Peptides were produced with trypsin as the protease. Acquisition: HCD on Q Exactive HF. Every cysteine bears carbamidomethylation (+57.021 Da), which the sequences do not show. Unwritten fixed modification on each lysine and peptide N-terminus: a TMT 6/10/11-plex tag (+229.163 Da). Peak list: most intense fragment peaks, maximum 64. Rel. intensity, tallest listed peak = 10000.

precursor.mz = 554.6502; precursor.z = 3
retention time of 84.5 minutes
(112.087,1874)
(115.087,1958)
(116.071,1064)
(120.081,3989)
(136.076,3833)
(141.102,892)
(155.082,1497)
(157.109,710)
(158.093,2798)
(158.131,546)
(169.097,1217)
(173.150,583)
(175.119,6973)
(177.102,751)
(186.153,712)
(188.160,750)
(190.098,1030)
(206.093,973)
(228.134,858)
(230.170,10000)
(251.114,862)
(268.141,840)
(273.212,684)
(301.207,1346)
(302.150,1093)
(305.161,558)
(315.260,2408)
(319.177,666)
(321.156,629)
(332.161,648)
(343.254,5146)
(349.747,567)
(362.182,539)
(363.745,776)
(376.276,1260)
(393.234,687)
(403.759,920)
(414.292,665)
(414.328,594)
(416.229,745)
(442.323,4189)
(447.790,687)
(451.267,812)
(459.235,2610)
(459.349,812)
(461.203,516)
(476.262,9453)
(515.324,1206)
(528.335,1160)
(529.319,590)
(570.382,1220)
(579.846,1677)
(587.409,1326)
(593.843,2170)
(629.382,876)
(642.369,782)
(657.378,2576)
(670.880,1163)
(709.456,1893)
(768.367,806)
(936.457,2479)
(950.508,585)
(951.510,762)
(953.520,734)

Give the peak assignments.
[(175.119, "y1 +R"), (476.262, "y4 +PGF"), (768.367, "y6 +YE"), (936.457, "y8 +PA"), (343.254, "b1 +I"), (442.323, "b2 +V"), (570.382, "b3 +Q"), (363.745, "b4^2+ +R"), (447.790, "b6^2+ +PA"), (529.319, "b7^2+ +Y"), (593.843, "b8^2+ +E"), (642.369, "b9^2+ +P"), (670.880, "b10^2+ +G"), (157.109, "y1-H2O"), (158.093, "y1-NH3"), (305.161, "y2-NH3"), (362.182, "y3-NH3"), (459.235, "y4-NH3"), (709.456, "b4-NH3"), (403.759, "b5-NH3^2+"), (315.260, "a1"), (414.328, "a2"), (141.102, "internal PA-CO"), (155.082, "internal PG"), (169.097, "internal PA"), (228.134, "internal VQ"), (302.150, "internal PGF"), (332.161, "internal PAY"), (461.203, "internal PAYE"), (112.087, "Imm-R-NH3"), (120.081, "Imm-F"), (136.076, "Imm-Y"), (230.170, "intact tag")]

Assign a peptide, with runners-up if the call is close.
IVQRPAYEPGFR [0.99]